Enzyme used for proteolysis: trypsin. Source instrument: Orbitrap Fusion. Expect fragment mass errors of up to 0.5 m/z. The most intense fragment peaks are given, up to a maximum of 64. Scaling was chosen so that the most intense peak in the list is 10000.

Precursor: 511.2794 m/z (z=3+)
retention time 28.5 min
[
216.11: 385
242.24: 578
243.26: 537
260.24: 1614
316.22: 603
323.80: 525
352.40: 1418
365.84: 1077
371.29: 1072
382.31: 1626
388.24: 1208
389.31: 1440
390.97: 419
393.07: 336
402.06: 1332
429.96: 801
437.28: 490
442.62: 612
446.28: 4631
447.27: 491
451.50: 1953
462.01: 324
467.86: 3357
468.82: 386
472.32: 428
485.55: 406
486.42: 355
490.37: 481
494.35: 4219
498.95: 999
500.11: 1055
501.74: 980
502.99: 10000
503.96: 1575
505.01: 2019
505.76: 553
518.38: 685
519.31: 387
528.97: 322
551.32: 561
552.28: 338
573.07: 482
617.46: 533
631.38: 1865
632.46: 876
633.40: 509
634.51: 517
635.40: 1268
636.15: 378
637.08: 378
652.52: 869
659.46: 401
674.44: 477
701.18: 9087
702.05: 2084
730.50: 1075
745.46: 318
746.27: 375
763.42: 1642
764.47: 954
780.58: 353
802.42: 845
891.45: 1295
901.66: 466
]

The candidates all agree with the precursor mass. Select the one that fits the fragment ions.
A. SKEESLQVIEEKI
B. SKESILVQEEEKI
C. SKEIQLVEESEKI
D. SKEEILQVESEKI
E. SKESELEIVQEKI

A
Matching the b and y ions to the spectrum gives 17 for A, 10 for B, 6 for C, 7 for D and 9 for E.

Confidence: 0.99
Fragment matches: {"b_12++": 701.18, "a_4": 446.28, "b_12+++": 467.86, "b_8++": 451.50, "y_5": 631.38, "y_2": 260.24, "y_3": 389.31, "b_7++": 402.06, "y_6++": 365.84, "y_6": 730.50, "y_3-H2O": 371.29, "b_9-H2O++": 498.95, "y_5 M+1": 632.46, "b_7": 802.42, "y_7++": 429.96, "y_4": 518.38, "y_2-H2O": 242.24, "b_6": 674.44, "b_8": 901.66, "b_2": 216.11, "b_11++": 637.08}